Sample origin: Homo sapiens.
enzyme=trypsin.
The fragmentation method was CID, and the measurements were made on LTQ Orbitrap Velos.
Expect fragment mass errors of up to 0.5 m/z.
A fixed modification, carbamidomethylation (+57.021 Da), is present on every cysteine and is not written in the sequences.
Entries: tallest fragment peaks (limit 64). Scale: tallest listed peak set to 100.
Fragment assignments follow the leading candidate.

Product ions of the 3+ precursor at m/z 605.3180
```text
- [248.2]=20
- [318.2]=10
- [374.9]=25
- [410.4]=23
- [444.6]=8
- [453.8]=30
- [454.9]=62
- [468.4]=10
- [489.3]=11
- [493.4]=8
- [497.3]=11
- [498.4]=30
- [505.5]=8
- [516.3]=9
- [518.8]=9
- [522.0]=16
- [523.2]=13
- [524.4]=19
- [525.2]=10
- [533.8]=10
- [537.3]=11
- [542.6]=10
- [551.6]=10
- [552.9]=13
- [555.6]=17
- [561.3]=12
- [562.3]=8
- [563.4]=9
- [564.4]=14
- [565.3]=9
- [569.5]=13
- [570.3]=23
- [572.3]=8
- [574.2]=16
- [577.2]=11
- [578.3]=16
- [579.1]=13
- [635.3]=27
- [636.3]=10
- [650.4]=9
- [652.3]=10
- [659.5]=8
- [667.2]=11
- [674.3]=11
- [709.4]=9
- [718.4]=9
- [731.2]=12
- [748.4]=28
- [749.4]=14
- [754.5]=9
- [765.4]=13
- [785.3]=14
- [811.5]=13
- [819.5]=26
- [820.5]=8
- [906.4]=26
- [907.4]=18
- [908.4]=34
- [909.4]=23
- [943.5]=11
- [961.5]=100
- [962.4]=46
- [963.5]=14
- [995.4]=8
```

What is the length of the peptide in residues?
Its length is 17 residues.

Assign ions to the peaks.
| m/z | ion |
|---|---|
| 667.2 | y6 |
| 754.5 | y7 |
| 811.5 | y8 |
| 908.4 | y9 |
| 454.9 | y9^2+ |
| 995.4 | y10 |
| 498.4 | y10^2+ |
| 533.8 | y11^2+ |
| 635.3 | b5 |
| 318.2 | b5^2+ |
| 748.4 | b6 |
| 374.9 | b6^2+ |
| 819.5 | b7 |
| 410.4 | b7^2+ |
| 906.4 | b8 |
| 453.8 | b8^2+ |
| 636.3 | b5 iso1 |
| 749.4 | b6 iso1 |
| 820.5 | b7 iso1 |
| 907.4 | b8 iso1 |
| 909.4 | y9 iso1 |

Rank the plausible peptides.
HQQQLLASPGSSTVDNK[+4.0251] (99%)

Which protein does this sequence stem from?
Exportin-4 (XPO4, Q9C0E2), residues 514 to 530.

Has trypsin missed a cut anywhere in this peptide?
No missed sites.

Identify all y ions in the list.
y6, y7, y8, y9, y10 and y11.

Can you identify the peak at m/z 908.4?
Ion y9 is the peak at m/z 908.4: the last 9 residues (PGSSTVDNK), charge 1+.